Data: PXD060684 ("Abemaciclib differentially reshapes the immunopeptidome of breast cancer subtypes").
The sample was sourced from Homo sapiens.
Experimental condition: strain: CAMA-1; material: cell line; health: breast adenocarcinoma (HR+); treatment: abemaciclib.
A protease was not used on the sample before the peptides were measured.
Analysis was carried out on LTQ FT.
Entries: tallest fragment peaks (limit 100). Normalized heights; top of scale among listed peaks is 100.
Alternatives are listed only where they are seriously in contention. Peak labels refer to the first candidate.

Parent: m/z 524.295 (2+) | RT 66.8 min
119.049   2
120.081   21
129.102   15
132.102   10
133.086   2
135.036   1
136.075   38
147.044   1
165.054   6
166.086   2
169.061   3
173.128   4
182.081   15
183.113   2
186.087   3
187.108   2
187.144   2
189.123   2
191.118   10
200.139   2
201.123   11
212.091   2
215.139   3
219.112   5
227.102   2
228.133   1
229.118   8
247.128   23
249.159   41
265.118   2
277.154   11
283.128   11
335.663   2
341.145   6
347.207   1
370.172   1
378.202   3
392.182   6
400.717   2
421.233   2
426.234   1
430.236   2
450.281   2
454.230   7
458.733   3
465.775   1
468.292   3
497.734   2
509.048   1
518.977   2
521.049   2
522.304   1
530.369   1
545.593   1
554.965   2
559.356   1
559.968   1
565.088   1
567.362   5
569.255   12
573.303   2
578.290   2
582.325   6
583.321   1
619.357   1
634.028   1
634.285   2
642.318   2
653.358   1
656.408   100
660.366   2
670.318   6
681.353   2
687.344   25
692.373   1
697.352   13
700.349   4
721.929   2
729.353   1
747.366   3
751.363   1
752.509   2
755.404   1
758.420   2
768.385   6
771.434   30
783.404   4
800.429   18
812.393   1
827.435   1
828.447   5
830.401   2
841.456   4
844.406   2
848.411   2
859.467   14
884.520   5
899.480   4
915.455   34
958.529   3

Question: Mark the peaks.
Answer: 656.408 y6, 249.159 a2, 136.075 imm Y, 771.434 y7, 859.467 b7, 277.154 b2, 392.182 b3, 884.520 y8, 567.362 internal-PRITV, 841.456 b7-H2O, 958.529 b8, 468.292 internal-PRIT, 189.123 y2, 758.420 b6, 430.236 b7++, 421.233 b7-H2O++, 559.356 y5

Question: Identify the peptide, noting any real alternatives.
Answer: YLDPRITVA
P(correct): 99%

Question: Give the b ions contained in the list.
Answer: b2, b3, b6, b7 and b8.